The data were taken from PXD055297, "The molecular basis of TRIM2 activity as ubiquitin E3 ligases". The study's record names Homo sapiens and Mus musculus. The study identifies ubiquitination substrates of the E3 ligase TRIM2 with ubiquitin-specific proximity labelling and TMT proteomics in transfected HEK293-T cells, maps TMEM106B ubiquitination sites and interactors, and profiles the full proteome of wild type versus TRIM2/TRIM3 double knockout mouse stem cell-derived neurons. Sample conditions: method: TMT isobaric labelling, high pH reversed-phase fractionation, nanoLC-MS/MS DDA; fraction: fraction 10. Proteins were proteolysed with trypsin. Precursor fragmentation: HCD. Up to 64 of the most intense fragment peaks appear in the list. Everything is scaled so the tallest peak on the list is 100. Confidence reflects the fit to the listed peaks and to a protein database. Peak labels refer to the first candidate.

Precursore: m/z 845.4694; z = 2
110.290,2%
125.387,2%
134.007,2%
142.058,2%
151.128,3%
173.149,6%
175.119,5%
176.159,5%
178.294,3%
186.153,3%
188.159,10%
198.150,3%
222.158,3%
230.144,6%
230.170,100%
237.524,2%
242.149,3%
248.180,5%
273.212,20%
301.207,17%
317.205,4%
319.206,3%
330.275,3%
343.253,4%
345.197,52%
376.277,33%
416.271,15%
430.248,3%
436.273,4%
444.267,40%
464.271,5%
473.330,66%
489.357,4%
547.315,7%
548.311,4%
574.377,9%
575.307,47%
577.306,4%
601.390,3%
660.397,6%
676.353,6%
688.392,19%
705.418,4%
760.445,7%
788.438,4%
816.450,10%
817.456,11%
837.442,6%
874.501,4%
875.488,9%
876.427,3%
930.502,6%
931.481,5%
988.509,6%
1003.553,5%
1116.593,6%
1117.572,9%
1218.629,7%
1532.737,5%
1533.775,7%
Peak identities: 230.170 whole tag; 242.149 int LQ; 317.205 a1; 345.197 b1; 376.277 y1; 416.271 a2; 444.267 b2; 473.330 y2; 547.315 a3; 574.377 y3; 575.307 b3; 660.397 a4; 688.392 b4; 760.445 y5; 816.450 b5; 930.502 b6
First choice: [TMT6plex]-DVMLQNGETPK[TMT6plex]
Confidence: strong, 90%
Modified residues: a TMT 6/10/11-plex tag on the N-terminus and a TMT 6/10/11-plex tag on K11 | Chemical formula: C67[13C]8H126N16[15N]2O23S | Intensity explained: 65% | Cleavages seen: 9 of 10 | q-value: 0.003 | Precursor neutral mass: 1688.924 Da